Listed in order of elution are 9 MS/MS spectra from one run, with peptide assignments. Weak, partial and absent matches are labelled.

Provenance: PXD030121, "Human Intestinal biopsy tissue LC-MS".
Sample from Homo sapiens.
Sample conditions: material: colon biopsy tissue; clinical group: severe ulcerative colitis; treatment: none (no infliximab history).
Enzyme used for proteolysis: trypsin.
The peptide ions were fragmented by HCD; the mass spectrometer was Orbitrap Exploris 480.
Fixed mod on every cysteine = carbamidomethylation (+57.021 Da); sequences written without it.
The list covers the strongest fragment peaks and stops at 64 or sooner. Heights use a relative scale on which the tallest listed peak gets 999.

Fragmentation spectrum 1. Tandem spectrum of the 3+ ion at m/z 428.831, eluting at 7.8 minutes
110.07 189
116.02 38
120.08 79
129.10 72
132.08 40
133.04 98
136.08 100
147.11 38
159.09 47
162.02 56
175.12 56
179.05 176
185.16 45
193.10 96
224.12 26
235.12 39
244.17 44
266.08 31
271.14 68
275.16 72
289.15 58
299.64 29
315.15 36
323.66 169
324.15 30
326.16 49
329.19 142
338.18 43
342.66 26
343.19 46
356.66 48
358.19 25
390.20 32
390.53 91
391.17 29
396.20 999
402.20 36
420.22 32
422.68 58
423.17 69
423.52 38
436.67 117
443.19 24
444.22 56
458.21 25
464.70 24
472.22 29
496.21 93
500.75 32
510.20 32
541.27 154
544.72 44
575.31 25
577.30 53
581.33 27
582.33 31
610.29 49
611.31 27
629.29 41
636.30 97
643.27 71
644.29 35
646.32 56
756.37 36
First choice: HWHHNCFSC (strong)
Chemical formula: C55H69N19O14S2; Order taken from the database: H1-H4
Fragment ions: 179.05: y1 +C, 266.08: y2 +S, 299.64: b4(2+), 356.66: b5(2+) +N, 436.67: b6(2+) +C, 510.20: b7(2+) +F, 443.19: b3-18, 544.72: b8-18(2+), 110.07: imm(H), 120.08: imm(F), 133.04: imm(C(cam)), 159.09: imm(W)

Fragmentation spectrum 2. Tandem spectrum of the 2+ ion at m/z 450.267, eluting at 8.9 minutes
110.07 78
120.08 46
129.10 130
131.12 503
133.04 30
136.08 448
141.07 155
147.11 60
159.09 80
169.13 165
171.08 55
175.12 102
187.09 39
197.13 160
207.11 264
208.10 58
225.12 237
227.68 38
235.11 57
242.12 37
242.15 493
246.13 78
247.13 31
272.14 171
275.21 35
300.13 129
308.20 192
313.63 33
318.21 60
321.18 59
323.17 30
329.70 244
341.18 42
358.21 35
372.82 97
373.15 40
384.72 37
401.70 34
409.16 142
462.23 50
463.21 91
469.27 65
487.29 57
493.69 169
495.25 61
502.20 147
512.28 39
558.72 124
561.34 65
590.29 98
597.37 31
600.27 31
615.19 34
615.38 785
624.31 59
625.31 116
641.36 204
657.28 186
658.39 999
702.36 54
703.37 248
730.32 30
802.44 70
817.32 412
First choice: LQPGSVK[Carbamyl]K (strong)
Chemical formula: C39H70N12O12; Order taken from the database: L1-Q2, G4-V6
Fragment ions: 147.11: y1 +K, 318.21: y2 +K[Carbamyl], 561.34: y5 +GSV, 658.39: y6 +P, 329.70: y6(2+), 242.15: b2 +LQ, 129.10: y1-18, 487.29: y4-17, 641.36: y6-17, 321.18: y6-17(2+), 384.72: y7-18(2+), 225.12: b2-17, 341.18: internal PGSV, 358.21: internal SVK[Carbamyl]

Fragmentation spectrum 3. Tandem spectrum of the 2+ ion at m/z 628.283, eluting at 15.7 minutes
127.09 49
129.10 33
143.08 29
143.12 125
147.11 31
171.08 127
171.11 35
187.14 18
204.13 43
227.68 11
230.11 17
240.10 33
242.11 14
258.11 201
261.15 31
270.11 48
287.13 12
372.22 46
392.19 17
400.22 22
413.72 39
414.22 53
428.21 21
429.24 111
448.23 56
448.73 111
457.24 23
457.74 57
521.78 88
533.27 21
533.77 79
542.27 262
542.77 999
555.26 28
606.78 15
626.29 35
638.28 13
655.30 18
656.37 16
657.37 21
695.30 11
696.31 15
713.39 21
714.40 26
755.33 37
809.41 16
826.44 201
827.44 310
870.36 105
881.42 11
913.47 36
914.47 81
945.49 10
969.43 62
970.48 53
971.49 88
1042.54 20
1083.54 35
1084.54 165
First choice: K[Carbamyl]DVDEAYMNK (weak)
Fragment ions: 147.11: y1 +K, 261.15: y2 +N, 392.19: y3 +M, 555.26: y4 +Y, 626.29: y5 +A, 755.33: y6 +E, 870.36: y7 +D, 969.43: y8 +V, 287.13: b2 +K[Carbamyl]D, 129.10: y1-18, 270.11: b2-17

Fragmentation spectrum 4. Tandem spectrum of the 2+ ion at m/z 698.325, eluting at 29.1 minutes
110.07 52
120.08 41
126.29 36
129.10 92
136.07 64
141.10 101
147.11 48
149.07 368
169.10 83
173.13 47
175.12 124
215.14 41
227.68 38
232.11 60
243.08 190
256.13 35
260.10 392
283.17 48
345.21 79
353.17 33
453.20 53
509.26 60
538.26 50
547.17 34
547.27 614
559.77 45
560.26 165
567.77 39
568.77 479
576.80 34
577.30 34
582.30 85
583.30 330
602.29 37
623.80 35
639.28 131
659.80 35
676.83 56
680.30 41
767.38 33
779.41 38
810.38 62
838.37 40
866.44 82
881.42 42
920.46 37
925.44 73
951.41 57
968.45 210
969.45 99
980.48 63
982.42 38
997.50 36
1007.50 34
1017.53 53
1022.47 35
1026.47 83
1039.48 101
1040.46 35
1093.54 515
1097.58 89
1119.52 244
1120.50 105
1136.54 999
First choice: MQPASAK[Carbamyl]WYDR (strong)
Chemical formula: C61H90N18O18S; Order taken from the database: M1-Q2, Y9-D10
Fragment ions: 175.12: y1 +R, 453.20: y3 +YD, 639.28: y4 +W, 810.38: y5 +K[Carbamyl], 881.42: y6 +A, 968.45: y7 +S, 1039.48: y8 +A, 1136.54: y9 +P, 568.77: y9(2+), 260.10: b2 +MQ, 951.41: y7-17, 1022.47: y8-17, 1119.52: y9-17, 559.77: y9-18(2+), 560.26: y9-17(2+), 623.80: y10-18(2+), 243.08: b2-17, 925.44: b8-18, 232.11: a2, 141.10: internal PA-28, 169.10: internal PA, 256.13: internal PAS, 136.07: imm(Y)

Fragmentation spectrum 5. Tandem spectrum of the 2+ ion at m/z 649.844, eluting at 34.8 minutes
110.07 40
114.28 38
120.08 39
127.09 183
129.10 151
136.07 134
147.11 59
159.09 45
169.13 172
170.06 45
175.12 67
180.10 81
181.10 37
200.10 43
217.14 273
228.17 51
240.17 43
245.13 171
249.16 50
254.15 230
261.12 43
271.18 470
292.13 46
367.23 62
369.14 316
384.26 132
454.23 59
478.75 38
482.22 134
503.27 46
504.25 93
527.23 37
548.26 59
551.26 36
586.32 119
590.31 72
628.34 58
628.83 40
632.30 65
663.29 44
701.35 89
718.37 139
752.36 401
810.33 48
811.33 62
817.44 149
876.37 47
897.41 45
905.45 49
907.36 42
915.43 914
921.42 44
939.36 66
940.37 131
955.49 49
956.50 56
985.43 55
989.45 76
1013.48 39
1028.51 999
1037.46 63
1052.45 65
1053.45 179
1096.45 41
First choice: VK[Carbamyl]IYTFNQSR (strong)
Chemical formula: C58H91N17O17; Order taken from the database: V1-K2, T5-F6, N7-S9
Fragment ions: 175.12: y1 +R, 504.25: y4 +NQS, 752.36: y6 +TF, 915.43: y7 +Y, 1028.51: y8 +I, 271.18: b2 +VK[Carbamyl], 384.26: b3 +I, 897.41: y7-18, 254.15: b2-17, 367.23: b3-17, 120.08: imm(F), 136.07: imm(Y)

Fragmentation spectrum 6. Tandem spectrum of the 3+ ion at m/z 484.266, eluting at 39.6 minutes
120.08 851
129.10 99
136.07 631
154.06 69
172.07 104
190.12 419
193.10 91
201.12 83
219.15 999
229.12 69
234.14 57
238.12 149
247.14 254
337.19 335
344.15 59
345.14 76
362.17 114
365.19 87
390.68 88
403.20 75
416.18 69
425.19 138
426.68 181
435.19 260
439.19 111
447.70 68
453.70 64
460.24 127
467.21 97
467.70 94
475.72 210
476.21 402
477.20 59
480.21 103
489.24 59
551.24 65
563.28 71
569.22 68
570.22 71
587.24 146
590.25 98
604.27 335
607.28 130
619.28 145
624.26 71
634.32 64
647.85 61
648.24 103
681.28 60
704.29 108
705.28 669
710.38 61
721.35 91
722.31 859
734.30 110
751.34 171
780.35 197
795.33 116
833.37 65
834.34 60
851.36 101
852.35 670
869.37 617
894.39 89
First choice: IDDLIK[Carbamyl]LHPESK (very weak)
Fragment ions: 234.14: y2 +SK, 460.24: y4 +PE, 710.38: y6 +LH, 229.12: b2 +ID, 129.10: y1-18, 201.12: a2

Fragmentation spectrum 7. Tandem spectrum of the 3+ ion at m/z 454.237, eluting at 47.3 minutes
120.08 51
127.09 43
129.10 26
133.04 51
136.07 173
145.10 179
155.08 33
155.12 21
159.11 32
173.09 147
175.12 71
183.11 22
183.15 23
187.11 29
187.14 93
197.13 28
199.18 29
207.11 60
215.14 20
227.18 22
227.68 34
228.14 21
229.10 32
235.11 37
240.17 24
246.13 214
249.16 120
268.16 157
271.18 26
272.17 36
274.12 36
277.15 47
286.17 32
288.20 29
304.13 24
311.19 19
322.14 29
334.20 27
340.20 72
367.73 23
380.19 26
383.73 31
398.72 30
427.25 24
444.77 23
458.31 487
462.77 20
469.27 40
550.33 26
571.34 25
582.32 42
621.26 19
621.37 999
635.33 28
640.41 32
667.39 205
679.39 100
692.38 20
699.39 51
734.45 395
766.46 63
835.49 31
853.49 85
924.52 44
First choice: CLYASVLT[Dehydrated]AQPR (strong)
Chemical formula: C60H97N17O17S; Order taken from the database: C1-L2, L7-Q10
Fragment ions: 175.12: y1 +R, 272.17: y2 +P, 667.39: y6, 334.20: y6(2+), 766.46: y7 +V, 383.73: y7(2+), 853.49: y8 +S, 427.25: y8(2+), 924.52: y9 +A, 462.77: y9(2+), 274.12: b2 +CL, 835.49: y8-18, 133.04: a1, 246.13: a2, 268.16: internal LT[Dehydrated]A, 304.13: internal YAS-18, 322.14: internal YAS, 380.19: internal T[Dehydrated]AQP, 136.07: imm(Y)

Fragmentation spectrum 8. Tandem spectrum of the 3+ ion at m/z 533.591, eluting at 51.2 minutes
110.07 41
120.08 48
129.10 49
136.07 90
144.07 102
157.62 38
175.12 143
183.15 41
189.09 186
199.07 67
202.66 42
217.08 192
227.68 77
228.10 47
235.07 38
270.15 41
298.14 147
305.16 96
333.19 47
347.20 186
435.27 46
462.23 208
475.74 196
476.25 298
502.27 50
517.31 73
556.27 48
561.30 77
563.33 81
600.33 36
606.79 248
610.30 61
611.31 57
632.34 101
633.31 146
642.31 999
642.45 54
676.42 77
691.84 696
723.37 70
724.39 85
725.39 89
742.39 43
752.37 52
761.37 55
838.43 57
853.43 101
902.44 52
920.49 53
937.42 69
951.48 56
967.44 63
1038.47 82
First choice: DTVATQLSEAVDATR with a sodium ion in place of a proton (+21.982 Da) (unlocalised) (strong)
Fragment ions: 175.12: y1 +R, 347.20: y3 +AT, 462.23: y4 +D, 561.30: y5 +V, 632.34: y6 +A, 556.27: y10(2+), 606.79: y11(2+) +T, 642.31: y12(2+) +A, 691.84: y13(2+) +V, 217.08: b2 +DT, 967.44: b9, 1038.47: b10 +A, 633.31: y12-18(2+), 199.07: b2-18, 298.14: b3-18, 189.09: a2

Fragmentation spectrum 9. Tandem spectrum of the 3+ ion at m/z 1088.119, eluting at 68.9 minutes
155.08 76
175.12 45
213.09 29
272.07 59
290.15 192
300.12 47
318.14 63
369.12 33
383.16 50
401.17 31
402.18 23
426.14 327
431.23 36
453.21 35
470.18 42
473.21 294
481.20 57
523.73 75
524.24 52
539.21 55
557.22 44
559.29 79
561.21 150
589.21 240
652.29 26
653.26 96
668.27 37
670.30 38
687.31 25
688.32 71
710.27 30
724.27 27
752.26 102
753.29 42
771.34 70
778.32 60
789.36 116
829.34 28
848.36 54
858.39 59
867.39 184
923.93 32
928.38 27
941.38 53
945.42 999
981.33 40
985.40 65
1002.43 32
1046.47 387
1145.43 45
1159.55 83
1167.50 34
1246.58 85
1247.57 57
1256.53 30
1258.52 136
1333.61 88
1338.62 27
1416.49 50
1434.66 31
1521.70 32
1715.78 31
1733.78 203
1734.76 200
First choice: CQ[Ammonia-loss]PGYYGDGFQCIPDSTSSLTPCEQQQR (moderate)
Fragment ions: 175.12: y1 +R, 431.23: y3 +QQ, 559.29: y4 +Q, 848.36: y6 +CE, 945.42: y7 +P, 473.21: y7(2+), 1046.47: y8 +T, 523.73: y8(2+), 1159.55: y9 +L, 1246.58: y10 +S, 1333.61: y11 +S, 1434.66: y12 +T, 1521.70: y13 +S, 1733.78: y15 +PD, 867.39: y15(2+), 923.93: y16(2+) +I, 272.07: b2 +CQ[Ammonia-loss], 369.12: b3 +P, 426.14: b4 +G, 589.21: b5 +Y, 752.26: b6 +Y, 981.33: b9 +GDG, 1416.49: b12 +FQC, 928.38: y7-17, 1715.78: y15-18, 858.39: y15-18(2+), 561.21: a5, 724.27: a6, 155.08: internal PG, 213.09: internal PD, 300.12: internal PDS, 318.14: internal PGY, 401.17: internal PDST, 402.18: internal QCI, 481.20: internal PGYY, 653.26: internal PGYYGD